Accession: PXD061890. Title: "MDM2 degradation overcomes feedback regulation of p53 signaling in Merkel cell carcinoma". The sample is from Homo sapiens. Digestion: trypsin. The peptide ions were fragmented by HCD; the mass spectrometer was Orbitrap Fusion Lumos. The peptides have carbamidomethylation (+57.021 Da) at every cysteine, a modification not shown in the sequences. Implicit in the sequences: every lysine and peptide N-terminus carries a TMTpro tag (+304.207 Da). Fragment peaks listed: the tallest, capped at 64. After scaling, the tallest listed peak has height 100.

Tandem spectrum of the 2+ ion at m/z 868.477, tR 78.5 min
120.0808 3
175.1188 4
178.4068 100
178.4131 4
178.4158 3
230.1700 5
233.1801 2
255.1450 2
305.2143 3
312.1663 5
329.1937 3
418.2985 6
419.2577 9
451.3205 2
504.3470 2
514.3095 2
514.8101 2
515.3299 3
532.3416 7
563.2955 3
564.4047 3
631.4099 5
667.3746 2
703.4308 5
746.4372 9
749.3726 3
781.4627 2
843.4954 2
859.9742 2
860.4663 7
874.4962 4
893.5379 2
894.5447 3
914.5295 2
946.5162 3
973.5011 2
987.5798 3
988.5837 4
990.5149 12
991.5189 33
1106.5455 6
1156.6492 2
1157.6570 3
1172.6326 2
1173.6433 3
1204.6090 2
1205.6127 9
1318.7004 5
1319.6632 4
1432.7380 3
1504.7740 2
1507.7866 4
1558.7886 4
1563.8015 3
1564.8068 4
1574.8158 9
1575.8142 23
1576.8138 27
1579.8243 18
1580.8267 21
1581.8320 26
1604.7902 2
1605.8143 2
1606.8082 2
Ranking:
1. NIVDQIWSFGPR, probability 99%
Mods: only the fixed ones
Elemental formula: C74[13C]7H123N19[15N]2O21
Matched intensity: 17%
Backbone bonds with an ion: 9 of 11
Protein: Elongation factor-like GTPase 1 (EFL1, Q7Z2Z2)
Organism: Homo sapiens
Precursor neutral mass: 1734.939 Da
Residues whose order the peaks leave open: S8-F9, G10-P11
Assigned peaks: imm. F at 120.0808, y1 at 175.1188, y2-NH3 at 255.1450, cleaved tag at 305.2143, y3-NH3 at 312.1663, y3 at 329.1937, b1 at 419.2577, a2 at 504.3470, b2 at 532.3416, y5 at 563.2955, b3 at 631.4099, b4 at 746.4372, y6 at 749.3726, b5 at 874.4962, b6 at 987.5798, y8 at 990.5149, y10 at 1204.6090
Apparently also in the isolation window: LNVDEAFEQLVR, 2+, precursor 868.98. Ions: y4 at 515.3299, b6 at 946.5162, y8 at 991.5189, y9 at 1106.5455, y10 at 1205.6127, y11 at 1319.6632